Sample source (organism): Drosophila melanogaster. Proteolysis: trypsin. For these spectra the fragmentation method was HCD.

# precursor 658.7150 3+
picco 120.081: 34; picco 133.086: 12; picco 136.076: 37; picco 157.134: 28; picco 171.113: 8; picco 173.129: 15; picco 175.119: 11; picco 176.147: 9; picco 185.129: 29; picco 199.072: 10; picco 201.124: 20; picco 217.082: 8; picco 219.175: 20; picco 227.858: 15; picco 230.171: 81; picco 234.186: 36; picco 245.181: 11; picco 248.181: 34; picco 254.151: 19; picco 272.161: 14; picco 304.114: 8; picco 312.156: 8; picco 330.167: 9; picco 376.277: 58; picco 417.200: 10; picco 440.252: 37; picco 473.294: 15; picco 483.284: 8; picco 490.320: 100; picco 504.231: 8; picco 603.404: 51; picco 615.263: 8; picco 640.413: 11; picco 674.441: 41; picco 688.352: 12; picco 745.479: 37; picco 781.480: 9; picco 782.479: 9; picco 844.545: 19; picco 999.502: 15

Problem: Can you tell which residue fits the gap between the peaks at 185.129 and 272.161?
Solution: The interval measures 87.032 and matches serine (S), residue mass 87.032.

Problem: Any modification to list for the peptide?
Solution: Modified: yes (a TMT 6/10/11-plex tag on K17).

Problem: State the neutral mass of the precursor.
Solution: The value is 1973.123 Da, the product of (m/z − 1.00728) and 3.

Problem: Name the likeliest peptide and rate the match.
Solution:
* LASLSTDLSEIVAALNK[TMT6plex] | 0.99

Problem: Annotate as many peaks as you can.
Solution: 157.13 a2; 171.11 int(VA); 173.13 int(SL-CO); 185.13 b2; 199.07 int(TD-H2O); 201.12 int(SL); 217.08 int(TD); 230.17 whole tag; 254.15 b3-H2O; 272.16 b3; 304.11 int(STD); 312.16 int(TDL-H2O); 330.17 int(TDL); 376.28 y1; 417.20 int(LSTD); 473.29 y2-NH3; 490.32 y2; 603.40 y3; 674.44 y4; 688.35 b7; 745.48 y5; 844.55 y6; 999.50 b10-H2O

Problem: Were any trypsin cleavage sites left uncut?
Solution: The peptide contains none.

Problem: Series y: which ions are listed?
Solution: y1, y2, y3, y4, y5 and y6.